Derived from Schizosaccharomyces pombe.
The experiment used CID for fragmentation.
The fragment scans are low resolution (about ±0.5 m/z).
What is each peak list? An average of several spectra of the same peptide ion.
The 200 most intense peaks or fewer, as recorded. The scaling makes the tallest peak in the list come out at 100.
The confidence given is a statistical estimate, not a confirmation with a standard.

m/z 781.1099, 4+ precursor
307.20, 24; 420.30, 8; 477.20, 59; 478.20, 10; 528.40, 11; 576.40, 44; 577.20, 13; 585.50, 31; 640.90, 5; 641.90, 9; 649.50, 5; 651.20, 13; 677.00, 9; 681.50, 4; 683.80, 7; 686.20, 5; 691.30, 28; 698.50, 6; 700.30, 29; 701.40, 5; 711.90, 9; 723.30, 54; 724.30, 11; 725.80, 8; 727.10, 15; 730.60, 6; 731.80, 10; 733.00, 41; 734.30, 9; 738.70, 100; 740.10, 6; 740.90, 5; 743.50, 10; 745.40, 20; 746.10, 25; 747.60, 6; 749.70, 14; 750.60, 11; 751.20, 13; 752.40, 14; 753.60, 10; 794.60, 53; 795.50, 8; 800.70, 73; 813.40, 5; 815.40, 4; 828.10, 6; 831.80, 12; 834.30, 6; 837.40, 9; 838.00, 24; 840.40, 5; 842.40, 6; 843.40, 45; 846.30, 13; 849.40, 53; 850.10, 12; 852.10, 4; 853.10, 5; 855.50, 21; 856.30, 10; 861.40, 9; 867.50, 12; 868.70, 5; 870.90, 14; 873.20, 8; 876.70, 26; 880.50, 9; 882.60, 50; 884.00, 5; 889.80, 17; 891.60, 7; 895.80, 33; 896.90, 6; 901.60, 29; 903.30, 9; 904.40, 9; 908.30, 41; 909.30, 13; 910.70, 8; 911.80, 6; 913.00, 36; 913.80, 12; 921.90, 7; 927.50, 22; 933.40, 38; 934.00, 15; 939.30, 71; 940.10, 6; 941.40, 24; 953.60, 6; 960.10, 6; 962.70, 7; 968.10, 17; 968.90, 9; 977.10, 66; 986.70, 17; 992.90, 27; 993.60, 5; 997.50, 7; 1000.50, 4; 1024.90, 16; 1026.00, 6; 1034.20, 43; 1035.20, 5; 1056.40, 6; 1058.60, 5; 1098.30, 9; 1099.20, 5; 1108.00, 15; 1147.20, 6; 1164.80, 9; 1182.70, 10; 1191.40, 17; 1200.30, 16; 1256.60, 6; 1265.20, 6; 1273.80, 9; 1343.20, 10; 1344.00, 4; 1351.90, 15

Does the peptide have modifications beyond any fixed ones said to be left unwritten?
Affirmative: oxidation on M20, oxidation on M23 and carbamidomethylation on C27.

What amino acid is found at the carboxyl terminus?
It is lysine (K).

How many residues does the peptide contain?
28 residues long.

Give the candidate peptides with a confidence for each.
EALEVIHEHGGQVYFDGANM(+15.99)NAM(+15.99)VGLC(+57.02)K (almost certain)

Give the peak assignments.
738.70 b20 3+
800.70 b22 3+
939.30 b26 3+
977.10 b18 2+
477.20 y4
723.30 y6
794.60 y7 or b22-H2O 3+
849.40 b23 3+
882.60 b24 3+
576.40 y5
1034.20 b19 2+
908.30 y8
913.00 b16 2+
585.50 y10 2+
700.30 b13 2+
941.40 b17 2+
307.20 y2
855.50 b15 2+
968.10 b18-H2O 2+
1200.30 b22 2+
1351.90 b25 2+
909.30 y8 isotope
528.40 y9 2+
724.30 y6 isotope
478.20 y4 isotope
1273.80 b23 2+
1164.80 b21 2+
420.30 y3
1058.60 b9